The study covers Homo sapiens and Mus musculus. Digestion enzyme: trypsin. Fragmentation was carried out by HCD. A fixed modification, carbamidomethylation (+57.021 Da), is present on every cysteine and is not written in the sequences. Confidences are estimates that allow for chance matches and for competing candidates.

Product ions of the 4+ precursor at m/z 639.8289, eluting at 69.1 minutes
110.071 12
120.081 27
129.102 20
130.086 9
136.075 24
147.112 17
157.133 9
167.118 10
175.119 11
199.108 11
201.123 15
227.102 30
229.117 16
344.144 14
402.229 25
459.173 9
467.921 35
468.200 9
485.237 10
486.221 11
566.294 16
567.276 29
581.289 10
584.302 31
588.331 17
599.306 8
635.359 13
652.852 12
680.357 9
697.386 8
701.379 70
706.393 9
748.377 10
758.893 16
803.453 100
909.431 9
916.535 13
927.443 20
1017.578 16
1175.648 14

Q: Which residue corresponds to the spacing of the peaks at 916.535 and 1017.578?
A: The distance between the peaks is 101.043, which fits the residue mass of threonine (T), 101.048.

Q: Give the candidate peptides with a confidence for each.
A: QLENVLDDLDPESATLPAGFRQK (confidence 0.99)

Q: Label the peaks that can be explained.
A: 147.112: y1 | 635.359: y5 | 706.393: y6 | 803.453: y7 | 402.229: y7²⁺ | 916.535: y8 | 1017.578: y9 | 1175.648: y11 | 588.331: y11²⁺ | 652.852: y12²⁺ | 701.379: y13²⁺ | 467.921: y13³⁺ | 758.893: y14²⁺ | 485.237: b4 | 584.302: b5 | 697.386: b6 | 927.443: b8 | 129.102: y1-H2O | 130.086: y1-NH3 | 566.294: b5-H2O | 567.276: b5-NH3 | 680.357: b6-NH3 | 909.431: b8-H2O | 199.108: internal-PE-CO | 201.123: internal-LD-CO | 227.102: internal-PE | 229.117: internal-LD | 344.144: internal-LDD | 459.173: internal-DDLD | 486.221: internal-PESAT | 599.306: internal-PESATL | 120.081: imm. F

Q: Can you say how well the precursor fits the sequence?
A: Theory gives m/z 639.8290; the error is then -0.1 ppm.